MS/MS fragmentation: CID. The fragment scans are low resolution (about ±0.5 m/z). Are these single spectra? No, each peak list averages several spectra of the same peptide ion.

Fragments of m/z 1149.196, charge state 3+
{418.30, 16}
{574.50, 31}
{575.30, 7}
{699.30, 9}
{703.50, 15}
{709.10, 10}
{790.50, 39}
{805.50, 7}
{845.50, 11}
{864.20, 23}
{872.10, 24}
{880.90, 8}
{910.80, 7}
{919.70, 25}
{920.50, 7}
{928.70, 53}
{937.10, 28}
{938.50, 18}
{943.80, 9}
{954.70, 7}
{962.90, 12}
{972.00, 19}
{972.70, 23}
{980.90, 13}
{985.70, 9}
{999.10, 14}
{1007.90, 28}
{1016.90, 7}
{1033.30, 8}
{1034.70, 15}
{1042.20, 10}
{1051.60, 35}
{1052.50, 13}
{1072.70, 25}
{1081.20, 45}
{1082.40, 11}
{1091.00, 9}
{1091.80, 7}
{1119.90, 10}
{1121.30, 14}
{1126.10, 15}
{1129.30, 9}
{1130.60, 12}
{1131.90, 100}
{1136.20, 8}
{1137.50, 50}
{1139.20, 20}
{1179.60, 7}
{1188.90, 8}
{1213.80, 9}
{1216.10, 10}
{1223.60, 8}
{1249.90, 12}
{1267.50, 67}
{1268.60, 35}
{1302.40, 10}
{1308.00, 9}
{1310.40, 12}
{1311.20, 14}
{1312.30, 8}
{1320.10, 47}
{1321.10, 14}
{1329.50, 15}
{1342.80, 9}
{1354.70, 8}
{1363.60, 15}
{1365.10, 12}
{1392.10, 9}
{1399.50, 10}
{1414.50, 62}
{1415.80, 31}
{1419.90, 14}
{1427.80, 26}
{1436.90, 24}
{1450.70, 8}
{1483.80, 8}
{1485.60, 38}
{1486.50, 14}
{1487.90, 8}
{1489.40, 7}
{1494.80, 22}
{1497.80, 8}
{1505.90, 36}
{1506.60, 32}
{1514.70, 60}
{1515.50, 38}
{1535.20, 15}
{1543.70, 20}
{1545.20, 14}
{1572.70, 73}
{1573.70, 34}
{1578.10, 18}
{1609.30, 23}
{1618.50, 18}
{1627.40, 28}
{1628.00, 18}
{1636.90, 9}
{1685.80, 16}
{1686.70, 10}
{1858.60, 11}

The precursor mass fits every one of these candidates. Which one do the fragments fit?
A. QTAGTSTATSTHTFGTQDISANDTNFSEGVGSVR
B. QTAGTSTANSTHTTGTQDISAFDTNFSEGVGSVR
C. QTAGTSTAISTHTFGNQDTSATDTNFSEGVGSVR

QTAGTSTANSTHTTGTQDISAFDTNFSEGVGSVR (B).

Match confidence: secure
Annotated peaks: 418.30 (y4), 574.50 (y6), 703.50 (y7), 709.10 (b15²⁺), 790.50 (y8), 872.10 (b18-H2O²⁺ or y25³⁺), 880.90 (b18²⁺), 972.00 (b20-H2O²⁺), 980.90 (b20²⁺), 1016.90 (b21²⁺), 1051.60 (y10), 1052.50 (y10 13C), 1081.20 (b22-H2O²⁺), 1136.20 (y22-H2O²⁺), 1213.80 (y23²⁺), 1267.50 (y12), 1268.60 (y12 13C), 1308.00 (y25²⁺), 1365.10 (y26²⁺), 1414.50 (y13), 1427.80 (b28-H2O²⁺), 1436.90 (b28²⁺), 1450.70 (y28²⁺), 1485.60 (y14), 1486.50 (y14 13C), 1505.90 (b30-H2O²⁺), 1514.70 (b30²⁺), 1545.20 (y30²⁺), 1572.70 (y15), 1573.70 (y15 13C), 1627.40 (b33-H2O²⁺), 1685.80 (y16), 1686.70 (y16 13C)